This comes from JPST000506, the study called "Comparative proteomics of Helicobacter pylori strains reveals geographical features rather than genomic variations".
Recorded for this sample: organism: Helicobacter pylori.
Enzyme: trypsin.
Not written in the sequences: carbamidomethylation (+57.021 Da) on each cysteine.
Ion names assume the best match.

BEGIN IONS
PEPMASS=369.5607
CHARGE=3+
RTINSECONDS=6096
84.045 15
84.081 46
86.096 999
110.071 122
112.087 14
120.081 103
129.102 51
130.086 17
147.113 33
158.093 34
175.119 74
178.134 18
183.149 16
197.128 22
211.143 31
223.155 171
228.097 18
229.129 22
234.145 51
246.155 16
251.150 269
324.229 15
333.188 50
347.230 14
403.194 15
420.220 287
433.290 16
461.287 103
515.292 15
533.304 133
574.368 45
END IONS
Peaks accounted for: 175.119 -> y1 +R | 246.155 -> y2 +A | 333.188 -> y3 +S | 420.220 -> y4 +S | 533.304 -> y5 +I | 251.150 -> b2 +HI | 461.287 -> b4 +PI | 574.368 -> b5 +I | 158.093 -> y1-NH3 | 229.129 -> y2-NH3 | 403.194 -> y4-NH3 | 515.292 -> y5-H2O | 223.155 -> a2 | 433.290 -> a4 | 183.149 -> int IP-CO | 211.143 -> int IP | 324.229 -> int IPI | 86.096 -> imm L/I | 110.071 -> imm H | 112.087 -> imm R-NH3
Leading candidate: HIPIIISSAR
Probability: 99%
Also possible: none found
Modified residues: none
Elemental formula: C50H87N15O13
Theoretical neutral mass: 1105.6608 Da
Error: -0.5 ppm
Share of listed intensity explained: 86%
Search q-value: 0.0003
From protein: Transcriptional regulatory protein ArsR (arsR, O24973)
Location: 72-81
Organism: Helicobacter pylori
Observed mass: 1105.660 Da